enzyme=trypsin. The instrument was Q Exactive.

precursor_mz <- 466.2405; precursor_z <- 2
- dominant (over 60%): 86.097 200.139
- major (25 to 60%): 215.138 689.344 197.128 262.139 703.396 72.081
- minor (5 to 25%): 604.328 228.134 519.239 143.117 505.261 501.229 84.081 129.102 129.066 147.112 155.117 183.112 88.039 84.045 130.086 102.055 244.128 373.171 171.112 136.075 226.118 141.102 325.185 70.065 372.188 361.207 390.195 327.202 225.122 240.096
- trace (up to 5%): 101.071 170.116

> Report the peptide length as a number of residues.
A total of 8 residues.

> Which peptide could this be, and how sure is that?
EIGLEQDK
Conf.: 99%

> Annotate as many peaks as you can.
147.112 y1 +K, 262.139 y2 +D, 390.195 y3 +Q, 519.239 y4 +E, 689.344 y6 +GL, 129.102 y1-H2O, 130.086 y1-NH3, 244.128 y2-H2O, 372.188 y3-H2O, 373.171 y3-NH3, 501.229 y4-H2O, 225.122 b2-H2O, 102.055 a1, 215.138 a2, 143.117 int IG-CO, 171.112 int IG, 84.045 immonium E-H2O, 84.081 immonium K-NH3, 86.097 immonium L/I, 88.039 immonium D, 101.071 immonium Q
Likely interfering peptide: NIVVGSVDK, 2+, precursor 465.77. Ions: 228.134 b2, 327.202 b3, 361.207 y3, 505.261 y5, 604.328 y6, 703.396 y7